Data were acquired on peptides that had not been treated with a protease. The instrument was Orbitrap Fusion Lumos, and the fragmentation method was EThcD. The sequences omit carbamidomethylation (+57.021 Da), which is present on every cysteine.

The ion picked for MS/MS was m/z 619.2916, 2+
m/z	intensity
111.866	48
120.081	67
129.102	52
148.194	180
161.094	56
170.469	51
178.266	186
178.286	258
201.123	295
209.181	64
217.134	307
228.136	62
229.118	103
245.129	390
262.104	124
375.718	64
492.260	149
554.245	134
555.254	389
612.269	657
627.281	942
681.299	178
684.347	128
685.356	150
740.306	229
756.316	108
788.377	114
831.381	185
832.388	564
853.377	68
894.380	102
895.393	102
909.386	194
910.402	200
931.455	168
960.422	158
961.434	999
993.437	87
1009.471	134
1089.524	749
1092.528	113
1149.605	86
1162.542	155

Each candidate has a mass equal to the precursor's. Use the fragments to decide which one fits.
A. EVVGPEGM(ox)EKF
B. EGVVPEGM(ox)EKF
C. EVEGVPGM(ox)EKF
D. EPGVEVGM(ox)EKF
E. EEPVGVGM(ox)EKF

A, i.e. EVVGPEGM(ox)EKF. Matched ions (b, y, c and z): 15 for A, 10 for B, 10 for C, 7 for D and 7 for E.

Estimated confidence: 0.99
Fragment assignments: 120.081 imm F, 201.123 a2, 229.118 b2, 554.245 z4, 612.269 z5+H, 627.281 y5, 684.347 c7-H, 685.356 c7, 740.306 z6, 756.316 y6, 831.381 c8-H, 832.388 c8, 853.377 y7, 894.380 z8, 895.393 z8+H, 910.402 y8, 960.422 c9-H, 961.434 c9, 993.437 z9, 1009.471 y9, 1089.524 c10, 1092.528 z10